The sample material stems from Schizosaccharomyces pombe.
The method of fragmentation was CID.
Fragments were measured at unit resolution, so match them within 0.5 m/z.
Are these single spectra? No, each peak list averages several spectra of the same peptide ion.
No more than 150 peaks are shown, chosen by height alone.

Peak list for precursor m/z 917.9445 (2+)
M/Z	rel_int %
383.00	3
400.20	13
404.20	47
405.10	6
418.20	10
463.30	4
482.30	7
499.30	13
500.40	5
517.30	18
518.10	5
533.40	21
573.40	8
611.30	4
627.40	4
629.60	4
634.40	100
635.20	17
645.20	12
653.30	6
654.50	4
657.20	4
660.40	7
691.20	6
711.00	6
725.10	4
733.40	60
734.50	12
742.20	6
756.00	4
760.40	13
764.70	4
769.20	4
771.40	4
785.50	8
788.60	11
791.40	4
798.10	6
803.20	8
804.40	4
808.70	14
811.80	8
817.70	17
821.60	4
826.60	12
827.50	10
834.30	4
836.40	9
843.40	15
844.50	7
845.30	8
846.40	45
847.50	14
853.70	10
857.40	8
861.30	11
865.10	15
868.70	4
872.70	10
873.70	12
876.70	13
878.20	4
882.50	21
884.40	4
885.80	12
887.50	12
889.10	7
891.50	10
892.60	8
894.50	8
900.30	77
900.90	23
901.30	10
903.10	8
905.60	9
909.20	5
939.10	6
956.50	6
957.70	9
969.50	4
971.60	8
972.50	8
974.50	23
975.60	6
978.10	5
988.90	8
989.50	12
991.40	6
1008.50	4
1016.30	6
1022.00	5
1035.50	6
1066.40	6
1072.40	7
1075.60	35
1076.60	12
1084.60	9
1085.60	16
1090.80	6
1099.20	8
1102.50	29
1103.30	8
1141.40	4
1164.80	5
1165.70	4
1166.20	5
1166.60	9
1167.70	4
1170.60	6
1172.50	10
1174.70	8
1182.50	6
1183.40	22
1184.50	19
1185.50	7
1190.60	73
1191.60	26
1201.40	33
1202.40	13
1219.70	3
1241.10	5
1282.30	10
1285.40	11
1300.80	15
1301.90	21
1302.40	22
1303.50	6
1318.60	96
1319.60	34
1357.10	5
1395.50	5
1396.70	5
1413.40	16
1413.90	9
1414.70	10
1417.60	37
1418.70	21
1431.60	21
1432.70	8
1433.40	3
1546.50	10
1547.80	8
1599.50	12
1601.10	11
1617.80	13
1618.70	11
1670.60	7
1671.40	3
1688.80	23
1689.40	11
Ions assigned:
404.20 → y3
533.40 → y4
634.40 → y5
733.40 → y6
846.40 → y7
974.50 → y8
1075.60 → y9
1190.60 → y10
1318.60 → y11
1417.60 → y12
418.20 → b4
517.30 → b5
645.20 → b6
760.40 → b7
861.30 → b8
989.50 → b9
1102.50 → b10
1201.40 → b11
1431.60 → b13
1617.80 → b14
1688.80 → b15
956.50 → y8-H2O
400.20 → b4-H2O
627.40 → b6-H2O
742.20 → b7-H2O
843.40 → b8-H2O
1414.70 → b13-NH3
405.10 → y3 iso1
734.50 → y6 iso1
844.50 → b8-H2O iso1
847.50 → y7 iso1
975.60 → y8 iso1
1076.60 → y9 iso1
1103.30 → b10 iso1
1191.60 → y10 iso1
1202.40 → b11 iso1
1319.60 → y11 iso1
1418.70 → y12 iso1
1432.70 → b13 iso1
1618.70 → b14 iso1
Proposed peptide: NSSEVQDTQIVTEWAK (0.99)
Modifications: none
Formula: C78H123N21O30
Calculated mass: 1833.8745 Da
Share of listed intensity explained: 50%
Stretches of unproven order: N1-E4